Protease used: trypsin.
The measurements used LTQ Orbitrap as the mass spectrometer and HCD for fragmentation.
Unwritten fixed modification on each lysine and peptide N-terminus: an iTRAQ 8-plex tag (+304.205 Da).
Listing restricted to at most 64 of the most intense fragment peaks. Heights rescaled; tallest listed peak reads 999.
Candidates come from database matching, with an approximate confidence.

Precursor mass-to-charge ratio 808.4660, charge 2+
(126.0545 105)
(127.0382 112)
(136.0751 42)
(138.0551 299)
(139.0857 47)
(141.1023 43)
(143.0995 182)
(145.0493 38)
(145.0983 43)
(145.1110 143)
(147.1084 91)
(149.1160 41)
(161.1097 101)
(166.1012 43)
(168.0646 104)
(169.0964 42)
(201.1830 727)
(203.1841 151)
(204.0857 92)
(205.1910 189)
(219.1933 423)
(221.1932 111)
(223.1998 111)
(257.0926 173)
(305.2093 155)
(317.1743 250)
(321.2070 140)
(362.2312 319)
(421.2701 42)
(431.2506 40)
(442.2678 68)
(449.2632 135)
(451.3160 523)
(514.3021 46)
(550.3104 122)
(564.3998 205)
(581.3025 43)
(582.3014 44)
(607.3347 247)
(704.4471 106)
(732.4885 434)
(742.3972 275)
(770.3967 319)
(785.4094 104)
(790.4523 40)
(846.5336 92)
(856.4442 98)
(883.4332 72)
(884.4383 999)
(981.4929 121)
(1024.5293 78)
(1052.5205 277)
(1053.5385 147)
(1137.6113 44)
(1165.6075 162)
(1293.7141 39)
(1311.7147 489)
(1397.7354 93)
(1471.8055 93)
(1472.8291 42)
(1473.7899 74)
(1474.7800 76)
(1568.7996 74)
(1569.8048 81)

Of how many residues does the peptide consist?
10 residues.

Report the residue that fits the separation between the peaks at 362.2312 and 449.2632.
The gap is 87.0320, which matches serine (S), residue mass 87.0320.

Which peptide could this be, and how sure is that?
GSTGYNPALK
Probability: 0.99

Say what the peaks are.
136.08 = imm. Y | 305.21 = tag ion | 362.23 = b1 | 421.27 = a2 | 431.25 = b2-H2O | 449.26 = b2 | 451.32 = y1 | 550.31 = b3 | 564.40 = y2 | 607.33 = b4 | 732.49 = y4 | 742.40 = a5 | 770.40 = b5 | 846.53 = y5 | 856.44 = a6 | 884.44 = b6 | 981.49 = b7 | 1024.53 = a8 | 1052.52 = b8 | 1137.61 = a9 | 1165.61 = b9